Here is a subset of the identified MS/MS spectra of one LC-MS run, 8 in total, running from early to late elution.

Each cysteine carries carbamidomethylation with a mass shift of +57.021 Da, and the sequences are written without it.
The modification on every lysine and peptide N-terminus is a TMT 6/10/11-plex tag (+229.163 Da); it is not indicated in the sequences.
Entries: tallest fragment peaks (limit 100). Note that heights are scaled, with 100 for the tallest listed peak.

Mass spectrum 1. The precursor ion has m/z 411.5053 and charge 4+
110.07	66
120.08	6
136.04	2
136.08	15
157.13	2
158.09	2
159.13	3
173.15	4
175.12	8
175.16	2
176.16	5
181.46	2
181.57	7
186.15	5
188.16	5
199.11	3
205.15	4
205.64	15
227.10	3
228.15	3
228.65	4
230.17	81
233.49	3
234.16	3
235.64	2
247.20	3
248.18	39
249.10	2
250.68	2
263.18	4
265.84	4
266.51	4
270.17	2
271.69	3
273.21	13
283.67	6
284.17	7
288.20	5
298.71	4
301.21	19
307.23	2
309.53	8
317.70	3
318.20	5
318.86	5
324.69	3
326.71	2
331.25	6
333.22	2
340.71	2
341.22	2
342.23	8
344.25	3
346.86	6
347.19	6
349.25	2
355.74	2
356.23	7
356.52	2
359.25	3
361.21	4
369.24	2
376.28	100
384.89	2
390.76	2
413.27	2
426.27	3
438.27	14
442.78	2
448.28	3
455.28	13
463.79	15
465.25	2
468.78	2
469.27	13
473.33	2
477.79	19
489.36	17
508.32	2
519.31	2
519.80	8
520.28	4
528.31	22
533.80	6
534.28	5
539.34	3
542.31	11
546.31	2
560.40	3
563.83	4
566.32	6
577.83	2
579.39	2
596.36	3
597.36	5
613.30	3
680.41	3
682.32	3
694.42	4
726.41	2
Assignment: RRVSPEEAIK
Probability: 98%
Modifications: only the fixed ones
Theoretical neutral mass: 1641.9932 Da
Precursor mass error: -0.7 ppm
Taxon: Mus musculus
Order not shown by the fragments: R1-R2, V3-P5
Assigned peaks:
y1: 376.28
y2: 489.36
y3: 560.40
b2++: 271.69
b2+++: 181.46
b5++: 413.27
b6++: 477.79
b6+++: 318.86
b7++: 542.31
b8++: 577.83
y1-NH3: 359.25
b2-NH3++: 263.18
b4-H2O++: 355.74
b4-NH3++: 356.23
b6-H2O++: 468.78
b6-NH3++: 469.27
b7-NH3++: 533.80
whole tag: 230.17

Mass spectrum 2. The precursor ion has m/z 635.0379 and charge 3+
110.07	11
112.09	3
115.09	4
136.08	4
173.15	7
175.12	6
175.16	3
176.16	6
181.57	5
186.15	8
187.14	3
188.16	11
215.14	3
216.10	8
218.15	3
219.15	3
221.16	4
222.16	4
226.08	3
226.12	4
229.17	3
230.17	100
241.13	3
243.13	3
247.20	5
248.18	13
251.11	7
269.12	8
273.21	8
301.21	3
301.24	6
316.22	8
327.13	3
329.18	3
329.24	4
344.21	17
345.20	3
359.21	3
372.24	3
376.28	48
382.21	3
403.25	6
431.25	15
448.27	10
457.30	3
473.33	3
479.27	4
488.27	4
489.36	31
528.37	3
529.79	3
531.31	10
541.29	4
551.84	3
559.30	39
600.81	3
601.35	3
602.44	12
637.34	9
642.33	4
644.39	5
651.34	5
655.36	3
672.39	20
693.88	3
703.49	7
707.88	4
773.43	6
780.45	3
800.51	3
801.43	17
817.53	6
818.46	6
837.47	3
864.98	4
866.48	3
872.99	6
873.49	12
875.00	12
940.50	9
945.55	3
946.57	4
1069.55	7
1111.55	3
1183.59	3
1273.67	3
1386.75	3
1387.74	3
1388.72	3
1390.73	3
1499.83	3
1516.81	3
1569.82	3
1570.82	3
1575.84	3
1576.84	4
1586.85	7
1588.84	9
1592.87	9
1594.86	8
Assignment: NSQLERENTLLK
Probability: 99%
Modifications: only the fixed ones
Theoretical neutral mass: 1902.0940 Da
Precursor mass error: -1.1 ppm
Taxon: Mus musculus
Order not shown by the fragments: none
Assigned peaks:
y1: 376.28
y2: 489.36
y3: 602.44
y4: 703.49
y5: 817.53
y6: 946.57
y7++: 551.84
y11++: 780.45
b1: 344.21
b2: 431.25
b3: 559.30
b4: 672.39
b5: 801.43
b6++: 479.27
b8++: 600.81
b9++: 651.34
b10++: 707.88
y5-NH3: 800.51
b3-H2O: 541.29
b4-NH3: 655.36
b6-NH3: 940.50
b7-NH3: 1069.55
b8-NH3: 1183.59
b9-H2O++: 642.33
a1: 316.22
a2: 403.25
a3: 531.31
a4: 644.39
a5: 773.43
SQL internal: 329.18
immonium R-NH3: 112.09
whole tag: 230.17

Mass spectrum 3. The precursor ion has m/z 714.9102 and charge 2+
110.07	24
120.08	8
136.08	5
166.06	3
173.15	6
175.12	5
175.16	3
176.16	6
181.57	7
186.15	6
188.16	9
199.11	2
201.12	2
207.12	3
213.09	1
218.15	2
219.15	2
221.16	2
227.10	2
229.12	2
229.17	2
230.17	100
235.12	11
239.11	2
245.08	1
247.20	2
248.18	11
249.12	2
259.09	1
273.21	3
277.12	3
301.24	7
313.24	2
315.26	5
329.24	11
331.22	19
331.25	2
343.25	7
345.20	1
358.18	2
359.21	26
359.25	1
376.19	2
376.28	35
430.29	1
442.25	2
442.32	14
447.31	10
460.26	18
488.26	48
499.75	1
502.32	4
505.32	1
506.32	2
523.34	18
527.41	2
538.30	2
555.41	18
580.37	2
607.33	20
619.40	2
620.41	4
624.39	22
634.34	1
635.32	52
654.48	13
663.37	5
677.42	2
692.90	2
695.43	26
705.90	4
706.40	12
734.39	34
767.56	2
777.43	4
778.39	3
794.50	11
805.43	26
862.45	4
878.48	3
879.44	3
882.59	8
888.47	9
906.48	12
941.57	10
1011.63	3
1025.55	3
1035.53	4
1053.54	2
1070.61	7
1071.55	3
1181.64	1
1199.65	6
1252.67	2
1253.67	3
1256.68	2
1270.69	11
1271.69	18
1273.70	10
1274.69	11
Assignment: EEFVATFK
Probability: 99%
Modifications: only the fixed ones
Theoretical neutral mass: 1427.8066 Da
Precursor mass error: -0.5 ppm
Order not shown by the fragments: none
Assigned peaks:
y1: 376.28
y2: 523.34
y3: 624.39
y4: 695.43
y5: 794.50
y6: 941.57
y7: 1070.61
b1: 359.21
b2: 488.26
b3: 635.32
b4: 734.39
b5: 805.43
b6: 906.48
b7: 1053.54
y1-NH3: 359.25
y2-NH3: 506.32
y4-H2O: 677.42
b6-H2O: 888.47
b7-H2O: 1035.53
a1: 331.22
a2: 460.26
a3: 607.33
a5: 777.43
a6: 878.48
a7: 1025.55
parent-H2O++: 705.90
parent-NH3++: 706.40
TF internal: 249.12
EF internal: 277.12
EFV-H2O internal: 358.18
EFV internal: 376.19
immonium F: 120.08
whole tag: 230.17

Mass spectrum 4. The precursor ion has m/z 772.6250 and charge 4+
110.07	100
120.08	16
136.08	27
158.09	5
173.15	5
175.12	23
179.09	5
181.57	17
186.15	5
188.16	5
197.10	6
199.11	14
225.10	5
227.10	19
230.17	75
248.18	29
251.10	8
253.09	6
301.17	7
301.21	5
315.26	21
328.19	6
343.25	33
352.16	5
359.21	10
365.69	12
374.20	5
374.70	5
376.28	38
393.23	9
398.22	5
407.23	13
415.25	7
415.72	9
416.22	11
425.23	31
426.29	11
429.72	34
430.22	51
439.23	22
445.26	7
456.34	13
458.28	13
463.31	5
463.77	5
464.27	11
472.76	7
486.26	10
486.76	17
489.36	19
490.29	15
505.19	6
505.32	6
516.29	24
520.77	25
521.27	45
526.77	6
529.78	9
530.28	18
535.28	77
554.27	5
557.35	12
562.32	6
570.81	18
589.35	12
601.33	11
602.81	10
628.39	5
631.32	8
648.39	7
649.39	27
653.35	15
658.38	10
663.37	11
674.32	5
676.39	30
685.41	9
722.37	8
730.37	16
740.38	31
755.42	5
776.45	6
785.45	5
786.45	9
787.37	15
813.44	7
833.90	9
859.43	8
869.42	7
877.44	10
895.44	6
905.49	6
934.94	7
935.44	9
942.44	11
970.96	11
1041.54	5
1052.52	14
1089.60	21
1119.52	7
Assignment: IM[+15.9949]YSHLVDYFPEYDGPQRDAQAAR
Probability: 99%
Modifications: oxidation on M2
Theoretical neutral mass: 3086.4759 Da
Precursor mass error: -1.6 ppm
Taxon: Mus musculus
Order not shown by the fragments: L6-V7, Y9-F10, P11-E12, Y13-D14, G15-R18, A20-A23
Assigned peaks:
y1: 175.12
y5: 516.29
y6: 631.32
y10++: 535.28
y12++: 674.32
y14++: 787.37
y16++: 942.44
b1: 343.25
b2: 490.29
b3: 653.35
b4: 740.38
b5: 877.44
b5++: 439.23
b7: 1089.60
b8++: 602.81
y1-NH3: 158.09
y10-NH3: 1052.52
y10-NH3++: 526.77
b2-CH4SO: 426.29
b3-CH4SO: 589.35
b4-CH4SO: 676.39
b4-H2O: 722.37
b5-CH4SO: 813.44
b5-H2O: 859.43
b5-H2O++: 430.22
b6-H2O++: 486.76
a1: 315.26
SH-CO internal: 197.10
PE-CO internal: 199.11
SH internal: 225.10
PE internal: 227.10
YS internal: 251.10
LVD internal: 328.19
PEYD internal: 505.19
immonium H: 110.07
immonium F: 120.08
immonium Y: 136.08
whole tag: 230.17
Likely co-fragmented peptide: SQAFIEMETREDAMAM[+15.9949]VDHCLK, charge 4, m/z 772.37; its peaks: y1 376.28, b2 445.26, y2 489.36, y3 649.39, b4 663.37, b5 776.45, y4 786.45, b6 905.49

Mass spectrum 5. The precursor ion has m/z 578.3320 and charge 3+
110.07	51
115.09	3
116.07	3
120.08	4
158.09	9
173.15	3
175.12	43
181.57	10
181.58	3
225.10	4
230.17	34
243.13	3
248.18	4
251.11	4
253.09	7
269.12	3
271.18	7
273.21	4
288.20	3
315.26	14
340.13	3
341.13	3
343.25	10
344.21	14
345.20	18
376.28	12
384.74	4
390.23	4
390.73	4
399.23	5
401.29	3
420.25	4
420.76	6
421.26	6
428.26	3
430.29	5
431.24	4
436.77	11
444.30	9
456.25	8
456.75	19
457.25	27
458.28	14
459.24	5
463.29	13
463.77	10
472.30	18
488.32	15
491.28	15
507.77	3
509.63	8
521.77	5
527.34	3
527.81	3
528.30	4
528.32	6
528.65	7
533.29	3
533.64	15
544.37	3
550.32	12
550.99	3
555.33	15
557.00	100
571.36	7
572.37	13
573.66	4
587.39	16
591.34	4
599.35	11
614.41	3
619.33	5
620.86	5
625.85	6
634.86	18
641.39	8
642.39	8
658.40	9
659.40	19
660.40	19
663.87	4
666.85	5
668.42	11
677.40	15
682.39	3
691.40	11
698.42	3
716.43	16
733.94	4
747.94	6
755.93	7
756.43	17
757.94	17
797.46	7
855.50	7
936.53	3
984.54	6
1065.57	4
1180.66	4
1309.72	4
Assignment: IEM[+15.9949]LEREVSLLR
Probability: 99%
Modifications: oxidation on M3
Theoretical neutral mass: 1731.9756 Da
Precursor mass error: -0.8 ppm
Taxon: Mus musculus
Order not shown by the fragments: L4-E5
Assigned peaks:
y1: 175.12
y2: 288.20
y3: 401.29
y4: 488.32
y5: 587.39
y6: 716.43
y7++: 436.77
b1: 343.25
b2: 472.30
b3: 619.33
b9++: 666.85
y1-NH3: 158.09
y2-NH3: 271.18
y6-H2O: 698.42
y7-NH3: 855.50
y7-NH3++: 428.26
y8-NH3: 984.54
b3-CH4SO: 555.33
b4-CH4SO: 668.42
b5-CH4SO: 797.46
a1: 315.26
a2: 444.30
a3: 591.34
parent-CH4SO+++: 557.00
LER internal: 399.23
whole tag: 230.17

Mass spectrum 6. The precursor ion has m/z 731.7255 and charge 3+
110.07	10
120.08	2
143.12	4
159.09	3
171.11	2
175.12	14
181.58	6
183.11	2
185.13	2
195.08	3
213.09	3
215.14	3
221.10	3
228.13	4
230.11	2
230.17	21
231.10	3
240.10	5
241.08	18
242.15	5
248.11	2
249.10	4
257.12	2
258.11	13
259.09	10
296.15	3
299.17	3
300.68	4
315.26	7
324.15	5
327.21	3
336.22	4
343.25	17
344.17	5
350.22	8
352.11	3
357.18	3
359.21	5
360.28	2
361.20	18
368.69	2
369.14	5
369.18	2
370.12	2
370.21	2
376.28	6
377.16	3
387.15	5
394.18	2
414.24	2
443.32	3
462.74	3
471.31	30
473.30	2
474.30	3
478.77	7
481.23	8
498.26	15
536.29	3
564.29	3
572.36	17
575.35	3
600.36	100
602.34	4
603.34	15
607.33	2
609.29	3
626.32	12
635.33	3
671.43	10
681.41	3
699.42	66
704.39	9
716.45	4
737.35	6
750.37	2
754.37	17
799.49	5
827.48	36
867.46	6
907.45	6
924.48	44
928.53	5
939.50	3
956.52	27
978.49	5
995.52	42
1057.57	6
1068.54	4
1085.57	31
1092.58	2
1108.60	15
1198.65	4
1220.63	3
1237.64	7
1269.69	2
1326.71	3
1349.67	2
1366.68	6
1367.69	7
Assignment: LQEVQEELAGLQQHWR
Probability: 99%
Modifications: only the fixed ones
Theoretical neutral mass: 2192.1541 Da
Precursor mass error: +0.3 ppm
Order not shown by the fragments: none
Assigned peaks:
y1: 175.12
y2: 361.20
y3: 498.26
y4: 626.32
y5: 754.37
y6: 867.46
y7: 924.48
y7++: 462.74
y8: 995.52
y9: 1108.60
y10: 1237.64
y11: 1366.68
b1: 343.25
b2: 471.31
b3: 600.36
b4: 699.42
b5: 827.48
b6: 956.52
b7: 1085.57
b8: 1198.65
b9: 1269.69
b10: 1326.71
y2-NH3: 344.17
y3-NH3: 481.23
y4-NH3: 609.29
y5-NH3: 737.35
y5-NH3++: 369.18
y7-NH3: 907.45
y8-NH3: 978.49
y11-NH3: 1349.67
b4-H2O: 681.41
b6-NH3: 939.50
b7-NH3: 1068.54
a1: 315.26
a2: 443.32
a3: 572.36
a4: 671.43
a5: 799.49
a6: 928.53
a7: 1057.57
GL-CO internal: 143.12
GL internal: 171.11
LA internal: 185.13
VQ internal: 228.13
QE-CO internal: 230.11
EE-CO internal: 231.10
QE-H2O internal: 240.10
EE-H2O internal: 241.08
LQ internal: 242.15
QQ internal: 257.12
QE internal: 258.11
EE internal: 259.09
HW-CO internal: 296.15
GLQ internal: 299.17
HW internal: 324.15
QEV internal: 357.18
QEE-H2O internal: 369.14
LQQ internal: 370.21
QEE internal: 387.15
QQH internal: 394.18
immonium H: 110.07
immonium W: 159.09
whole tag: 230.17
y11 13C: 1367.69

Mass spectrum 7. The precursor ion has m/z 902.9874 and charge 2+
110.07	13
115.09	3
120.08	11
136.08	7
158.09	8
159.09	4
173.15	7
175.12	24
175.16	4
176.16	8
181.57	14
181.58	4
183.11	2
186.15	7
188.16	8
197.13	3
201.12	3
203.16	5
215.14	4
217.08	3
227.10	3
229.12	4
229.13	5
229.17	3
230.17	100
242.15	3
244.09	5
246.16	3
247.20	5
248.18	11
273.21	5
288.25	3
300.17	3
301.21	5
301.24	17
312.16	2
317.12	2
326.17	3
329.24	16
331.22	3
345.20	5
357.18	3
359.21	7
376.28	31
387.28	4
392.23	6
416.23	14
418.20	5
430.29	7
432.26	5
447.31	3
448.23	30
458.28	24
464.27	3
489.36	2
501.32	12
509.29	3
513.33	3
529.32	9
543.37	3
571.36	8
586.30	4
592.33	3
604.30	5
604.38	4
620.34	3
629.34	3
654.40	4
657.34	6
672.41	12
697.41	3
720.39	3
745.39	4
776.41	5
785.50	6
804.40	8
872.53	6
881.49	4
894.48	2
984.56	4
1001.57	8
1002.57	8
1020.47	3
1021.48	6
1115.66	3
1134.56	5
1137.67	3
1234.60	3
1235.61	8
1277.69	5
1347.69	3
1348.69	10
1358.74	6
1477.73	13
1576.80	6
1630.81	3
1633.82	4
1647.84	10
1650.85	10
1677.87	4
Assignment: VELTLSELQDMAAR
Probability: 99%
Modifications: only the fixed ones
Theoretical neutral mass: 1803.9603 Da
Precursor mass error: -0.1 ppm
Taxon: Mus musculus
Order not shown by the fragments: L8-D10, M11-A12
Assigned peaks:
y1: 175.12
y2: 246.16
y4: 448.23
y7: 804.40
y9: 1020.47
y11: 1234.60
y12: 1347.69
b1: 329.24
b2: 458.28
b3: 571.36
b4: 672.41
b5: 785.50
b6: 872.53
b7: 1001.57
y1-NH3: 158.09
y2-NH3: 229.13
y3-NH3: 300.17
b4-H2O: 654.40
a1: 301.24
a2: 430.29
a3: 543.37
LQD internal: 357.18
whole tag: 230.17
b7 13C: 1002.57

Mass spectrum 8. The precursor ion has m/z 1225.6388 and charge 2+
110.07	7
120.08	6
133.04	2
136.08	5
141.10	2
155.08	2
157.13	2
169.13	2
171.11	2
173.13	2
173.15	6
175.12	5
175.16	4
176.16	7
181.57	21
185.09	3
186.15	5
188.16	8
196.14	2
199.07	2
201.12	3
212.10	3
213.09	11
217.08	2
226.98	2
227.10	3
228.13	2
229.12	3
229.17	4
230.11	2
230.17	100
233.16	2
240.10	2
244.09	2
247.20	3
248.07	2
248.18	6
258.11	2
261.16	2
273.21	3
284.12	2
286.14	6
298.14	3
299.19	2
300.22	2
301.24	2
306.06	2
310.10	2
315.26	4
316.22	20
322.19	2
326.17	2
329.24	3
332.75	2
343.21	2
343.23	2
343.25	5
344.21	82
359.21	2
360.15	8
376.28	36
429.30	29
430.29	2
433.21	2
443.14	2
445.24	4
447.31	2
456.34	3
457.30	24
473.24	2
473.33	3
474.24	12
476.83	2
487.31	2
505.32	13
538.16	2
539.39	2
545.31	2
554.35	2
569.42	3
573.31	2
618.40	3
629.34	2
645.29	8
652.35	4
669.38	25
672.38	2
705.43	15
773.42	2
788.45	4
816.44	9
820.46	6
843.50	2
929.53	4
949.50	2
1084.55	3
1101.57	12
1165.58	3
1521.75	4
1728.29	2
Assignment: NLPDFLGDLASEEDSIEK
Probability: 99%
Modifications: only the fixed ones
Theoretical neutral mass: 2449.2630 Da
Precursor mass error: +0.0 ppm
Taxon: Mus musculus
Order not shown by the fragments: G7-D8, L9-A10, S11-E12
Assigned peaks:
y1: 376.28
y2: 505.32
y3: 618.40
y4: 705.43
y5: 820.46
y6: 949.50
y8: 1165.58
y12: 1521.75
b1: 344.21
b2: 457.30
b3: 554.35
b4: 669.38
b5: 816.44
b6: 929.53
b8: 1101.57
y2-H2O: 487.31
b4-NH3: 652.35
b8-NH3: 1084.55
a1: 316.22
a2: 429.30
a5: 788.45
LG internal: 171.11
SI-CO internal: 173.13
PD-CO internal: 185.09
SE-H2O internal: 199.07
SI internal: 201.12
PD internal: 213.09
SE internal: 217.08
DL internal: 229.12
FL-CO internal: 233.16
FL internal: 261.16
LGD internal: 286.14
LPD internal: 326.17
PDF internal: 360.15
DFLG internal: 433.21
LPDF internal: 473.24
PDFLGD internal: 645.29
immonium F: 120.08
whole tag: 230.17

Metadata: The sample analysed here came from Mus musculus. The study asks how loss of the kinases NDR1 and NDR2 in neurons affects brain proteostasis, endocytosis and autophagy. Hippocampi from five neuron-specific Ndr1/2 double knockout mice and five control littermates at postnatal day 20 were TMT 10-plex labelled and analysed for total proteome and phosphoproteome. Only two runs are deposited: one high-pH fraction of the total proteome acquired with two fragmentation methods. Hippocampus lysis, trypsin digestion, TMT 10-plex labelling, pooling, C18 cleanup, sequential TiO2/Fe-NTA phosphoenrichment (flow-through for total proteome), high-pH reversed-phase fractionation; DDA on Orbitrap Eclipse with HCD MS2 or SPS MS3. The proteins had been digested by trypsin. The fragmentation method was HCD, and the measurements were made on Orbitrap Eclipse.